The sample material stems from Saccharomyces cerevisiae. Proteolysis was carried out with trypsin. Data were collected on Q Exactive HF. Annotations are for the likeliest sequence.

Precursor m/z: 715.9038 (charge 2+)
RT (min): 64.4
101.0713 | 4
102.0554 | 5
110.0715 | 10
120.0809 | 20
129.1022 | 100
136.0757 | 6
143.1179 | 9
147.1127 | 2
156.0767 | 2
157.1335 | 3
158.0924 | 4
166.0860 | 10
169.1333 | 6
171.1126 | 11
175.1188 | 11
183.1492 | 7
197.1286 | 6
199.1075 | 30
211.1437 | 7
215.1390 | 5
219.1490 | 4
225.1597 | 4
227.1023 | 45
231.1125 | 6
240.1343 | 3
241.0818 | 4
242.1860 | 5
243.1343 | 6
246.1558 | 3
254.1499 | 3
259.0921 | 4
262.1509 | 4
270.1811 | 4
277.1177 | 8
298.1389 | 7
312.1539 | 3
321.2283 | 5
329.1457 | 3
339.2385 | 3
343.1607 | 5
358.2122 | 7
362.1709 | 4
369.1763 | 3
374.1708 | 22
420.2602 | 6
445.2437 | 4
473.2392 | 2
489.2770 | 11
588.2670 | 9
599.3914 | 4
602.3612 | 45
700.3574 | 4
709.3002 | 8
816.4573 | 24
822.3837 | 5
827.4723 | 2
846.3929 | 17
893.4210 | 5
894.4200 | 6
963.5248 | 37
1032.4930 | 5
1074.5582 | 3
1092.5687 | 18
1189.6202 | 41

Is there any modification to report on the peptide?
None.

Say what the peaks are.
| m/z | ion |
|---|---|
| 102.06 | imm. E |
| 120.08 | imm. F |
| 158.09 | y1-NH3 |
| 175.12 | y1 |
| 225.16 | b2-NH3 |
| 242.19 | b2 |
| 262.15 | y2 |
| 321.23 | b3-H2O |
| 339.24 | b3 |
| 362.17 | internal FVD |
| 374.17 | internal PEF |
| 473.24 | internal PEFV |
| 489.28 | y4 |
| 588.27 | internal PEFVD |
| 602.36 | y5 |
| 700.36 | y6-NH3 |
| 816.46 | y7 |
| 963.52 | y8 |
| 1074.56 | y9-H2O |
| 1092.57 | y9 |
| 1189.62 | y10 |

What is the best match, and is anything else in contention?
LKPEFVDIINSR (0.99)

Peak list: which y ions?
y1, y2, y4, y5, y7, y8, y9 and y10.

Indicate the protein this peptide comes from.
Triosephosphate isomerase (TPI1, P00942), residues 236 to 247.